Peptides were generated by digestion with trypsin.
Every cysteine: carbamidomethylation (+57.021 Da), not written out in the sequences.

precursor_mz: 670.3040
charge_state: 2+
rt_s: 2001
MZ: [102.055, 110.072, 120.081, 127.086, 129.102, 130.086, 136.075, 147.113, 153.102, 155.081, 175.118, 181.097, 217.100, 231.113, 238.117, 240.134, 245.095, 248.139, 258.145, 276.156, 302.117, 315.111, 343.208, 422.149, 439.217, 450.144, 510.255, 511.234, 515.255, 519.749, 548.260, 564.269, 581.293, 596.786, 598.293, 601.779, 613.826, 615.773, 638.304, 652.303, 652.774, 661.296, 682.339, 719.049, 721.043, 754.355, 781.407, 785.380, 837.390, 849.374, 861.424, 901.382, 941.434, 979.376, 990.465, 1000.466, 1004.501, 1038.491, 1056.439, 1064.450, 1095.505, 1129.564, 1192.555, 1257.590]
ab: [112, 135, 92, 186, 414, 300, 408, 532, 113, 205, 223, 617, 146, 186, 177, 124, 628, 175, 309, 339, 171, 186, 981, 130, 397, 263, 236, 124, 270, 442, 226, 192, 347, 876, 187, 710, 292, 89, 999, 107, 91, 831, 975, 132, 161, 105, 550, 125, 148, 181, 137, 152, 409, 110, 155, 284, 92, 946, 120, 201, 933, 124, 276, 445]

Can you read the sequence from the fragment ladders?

Converting the precursor at m/z 670.3040 (2+) to neutral mass gives 1338.593 Da.

y series, C-terminal residue first, counted from water plus a proton (19.018):
y1 147.113: +128.095 = K
y2 276.156: +129.043 = E
y3 439.217: +163.061 = Y
y4 510.255: +71.038 = A
y5 581.293: +71.038 = A
y6 682.339: +101.046 = T
y7 781.407: +99.068 = V
y8 941.434: +160.027 = C(+57.02)
y9 1038.491: +97.057 = P
y10 1095.505: +57.014 = G
y11 1192.555: +97.050 = P
Step from the last y ion to MH+: 147.05 = M(+15.99)

b series, N-terminal end first, starting from the mass of a proton (1.007):
b2 245.095: +244.088 = possibly D + E, or M(+15.99) + P (order not shown)
b3 302.117: +57.022 = G
b ion 901.382: +599.265 = a stretch that the mass alone does not identify
b ion 1064.450: +163.068 = Y
Step from the final b ion to the whole peptide (MH+ - H2O): 257.14 = possibly E + K, or R + T (order not shown)

The assignment is M[+15.9949]PGPCVTAAYEK, and calculation gives its mass as 1338.595 Da.

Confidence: 99%
Peak assignments: {"parent-CH4SO++": 638.304, "y6+": 682.339, "y9+": 1038.491, "y10+": 1095.505, "y11++": 596.786, "parent-H2O++": 661.296, "b2+": 245.095, "b2-CH4SO+": 181.097, "y7+": 781.407, "y1+": 147.113, "y9++": 519.749, "y1-H2O+": 129.102, "y8+": 941.434, "Imm-Y": 136.075, "y3+": 439.217, "y5+": 581.293, "y2+": 276.156, "y2-H2O+": 258.145, "y1-NH3+": 130.086, "y11+": 1192.555, "y4+": 510.255, "y10++": 548.260, "PG internal": 155.081, "b10+": 1064.450, "y5-NH3+": 564.269, "PG-CO internal": 127.086, "GPC internal": 315.111, "b3-CH4SO+": 238.117, "b3+": 302.117, "b9+": 901.382, "b9-CH4SO+": 837.390, "a2+": 217.100, "y9-NH3++": 511.234, "Imm-E": 102.055}